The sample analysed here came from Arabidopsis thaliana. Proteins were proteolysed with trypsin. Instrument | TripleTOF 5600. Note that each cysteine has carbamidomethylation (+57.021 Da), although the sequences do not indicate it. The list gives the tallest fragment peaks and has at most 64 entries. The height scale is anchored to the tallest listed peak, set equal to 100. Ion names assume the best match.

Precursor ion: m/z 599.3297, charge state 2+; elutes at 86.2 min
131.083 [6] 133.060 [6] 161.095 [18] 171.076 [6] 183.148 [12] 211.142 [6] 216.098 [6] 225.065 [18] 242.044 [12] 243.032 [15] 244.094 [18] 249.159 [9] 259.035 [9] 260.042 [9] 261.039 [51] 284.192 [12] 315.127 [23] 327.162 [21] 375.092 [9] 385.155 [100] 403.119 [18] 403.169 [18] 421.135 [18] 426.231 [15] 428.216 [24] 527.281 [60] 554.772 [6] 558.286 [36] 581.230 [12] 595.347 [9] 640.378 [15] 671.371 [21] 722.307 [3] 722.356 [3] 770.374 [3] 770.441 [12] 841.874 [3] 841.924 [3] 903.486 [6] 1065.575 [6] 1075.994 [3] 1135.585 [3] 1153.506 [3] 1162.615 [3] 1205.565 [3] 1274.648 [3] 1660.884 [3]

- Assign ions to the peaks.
  y1 (133.060); y5 (558.286); y6 (671.371); y7 (770.441); b2 (244.094); b3 (315.127); b4 (428.216); b5 (527.281); b6 (640.378); b10 (1065.575); a2 (216.098); PTQV internal (426.231)

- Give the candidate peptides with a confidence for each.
  NEAIVIPTQVN
Estimated confidence: firm

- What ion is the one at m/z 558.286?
  It is y5 at m/z 558.286: the last 5 residues (PTQVN), charge 1+.